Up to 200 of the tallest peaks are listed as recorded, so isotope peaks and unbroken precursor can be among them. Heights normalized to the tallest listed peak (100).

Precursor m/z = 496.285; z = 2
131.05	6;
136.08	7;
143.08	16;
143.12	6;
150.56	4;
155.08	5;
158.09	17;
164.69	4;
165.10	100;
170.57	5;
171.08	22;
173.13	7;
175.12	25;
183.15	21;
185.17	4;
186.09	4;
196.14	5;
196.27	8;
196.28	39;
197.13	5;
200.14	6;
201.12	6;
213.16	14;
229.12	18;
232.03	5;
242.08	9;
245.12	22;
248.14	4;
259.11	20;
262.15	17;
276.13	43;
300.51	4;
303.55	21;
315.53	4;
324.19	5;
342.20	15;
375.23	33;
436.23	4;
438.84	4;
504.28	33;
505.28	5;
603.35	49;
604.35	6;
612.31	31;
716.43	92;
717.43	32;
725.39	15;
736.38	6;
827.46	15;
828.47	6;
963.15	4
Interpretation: FQLVEISR (firm, 99%)
Share of listed intensity explained: 57%
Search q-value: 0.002
From protein: Alpha-2-HS-glycoprotein (AHSG, A0A5F5Q0V8)
Protein positions: 179-186
Organism: Equus caballus
Residues whose order the peaks leave open: F1-Q2
Interpreted peaks:
| m/z | ion |
|---|---|
| 175.12 | y1 |
| 262.15 | y2 |
| 375.23 | y3 |
| 504.28 | y4 |
| 603.35 | y5 |
| 716.43 | y6 |
| 276.13 | b2 |
| 158.09 | y1-NH3 |
| 245.12 | y2-NH3 |
| 827.46 | y7-NH3 |
| 259.11 | b2-NH3 |
| 248.14 | a2 |
| 173.13 | int IS-CO |
| 185.17 | int LV-CO |
| 201.12 | int IS |
| 213.16 | int LV |
| 229.12 | int VE |
| 324.19 | int LVE-H2O |
| 342.20 | int LVE |
| 505.28 | y4 isotope |
| 604.35 | y5 isotope |
| 717.43 | y6 isotope |
| 828.47 | y7-NH3 isotope |

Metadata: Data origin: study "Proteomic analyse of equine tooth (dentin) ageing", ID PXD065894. The sample comes from Equus caballus. The sample: material: dentin. Digestion: trypsin. Acquisition was done on Q Exactive HF.